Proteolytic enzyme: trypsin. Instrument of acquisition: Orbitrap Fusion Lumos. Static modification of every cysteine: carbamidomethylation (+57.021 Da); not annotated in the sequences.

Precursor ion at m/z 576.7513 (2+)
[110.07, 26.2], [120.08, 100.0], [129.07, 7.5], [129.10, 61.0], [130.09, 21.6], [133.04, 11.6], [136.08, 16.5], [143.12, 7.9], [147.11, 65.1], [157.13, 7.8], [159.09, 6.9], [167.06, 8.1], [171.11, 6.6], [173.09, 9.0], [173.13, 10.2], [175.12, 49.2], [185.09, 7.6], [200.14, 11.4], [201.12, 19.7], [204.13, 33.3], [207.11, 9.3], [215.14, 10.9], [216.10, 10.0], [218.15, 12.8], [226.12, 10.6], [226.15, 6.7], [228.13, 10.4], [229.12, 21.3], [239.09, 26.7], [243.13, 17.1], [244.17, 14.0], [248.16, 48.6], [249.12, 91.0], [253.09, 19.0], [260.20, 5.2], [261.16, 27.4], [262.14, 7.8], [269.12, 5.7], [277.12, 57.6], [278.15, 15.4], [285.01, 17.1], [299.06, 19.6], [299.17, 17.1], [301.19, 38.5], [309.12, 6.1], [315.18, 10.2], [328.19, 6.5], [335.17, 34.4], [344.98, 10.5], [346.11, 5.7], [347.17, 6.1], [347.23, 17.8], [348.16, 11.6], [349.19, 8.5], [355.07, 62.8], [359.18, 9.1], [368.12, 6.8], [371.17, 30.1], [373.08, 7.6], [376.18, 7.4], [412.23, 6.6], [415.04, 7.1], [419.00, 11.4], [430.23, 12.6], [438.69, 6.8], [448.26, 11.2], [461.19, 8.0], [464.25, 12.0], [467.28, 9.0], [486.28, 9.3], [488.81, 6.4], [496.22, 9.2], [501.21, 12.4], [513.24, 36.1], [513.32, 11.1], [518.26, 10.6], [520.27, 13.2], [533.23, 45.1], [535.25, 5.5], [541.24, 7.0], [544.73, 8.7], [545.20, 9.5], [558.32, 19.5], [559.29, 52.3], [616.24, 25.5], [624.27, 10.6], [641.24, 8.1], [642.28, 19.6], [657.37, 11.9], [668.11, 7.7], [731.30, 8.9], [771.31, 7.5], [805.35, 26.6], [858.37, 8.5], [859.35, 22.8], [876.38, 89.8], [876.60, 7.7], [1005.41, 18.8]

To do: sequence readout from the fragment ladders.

The precursor at m/z 576.7513 with charge 2+ has a neutral mass of 1151.488 Da.

In the y series, reading runs from the C-terminus and begins at water plus a proton (19.018):
y1 147.11: +128.09 = K
y2 261.16: +114.05 = N
y3 376.18: +115.02 = D
y4 513.24: +137.06 = H
y5 642.28: +129.04 = E
y6 805.35: +163.07 = Y
y7 876.38: +71.03 = A
y8 1005.41: +129.03 = E
Last y ion to MH+: 147.09 = F

b-ion series, N-terminus onward, starting at 1.007 (a proton):
b2 277.12: +276.11 = a gap that could be E + F
b3 348.16: +71.04 = A

Match: FEAYEHDNK, calculated mass 1151.488 Da.

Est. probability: 99%
Peak annotations:
imm. H	110.07
imm. F	120.08
y1-H2O	129.10
y1-NH3	130.09
imm. Y	136.08
y1	147.11
a2	249.12
y2	261.16
b2	277.12
b3	348.16
y3	376.18
y7++	438.69
y4-NH3	496.22
internal-AYEH	501.21
y4	513.24
internal-YEHD	545.20
y5-H2O	624.27
y5	642.28
y6	805.35
y7-H2O	858.37
y7-NH3	859.35
y7	876.38
y8	1005.41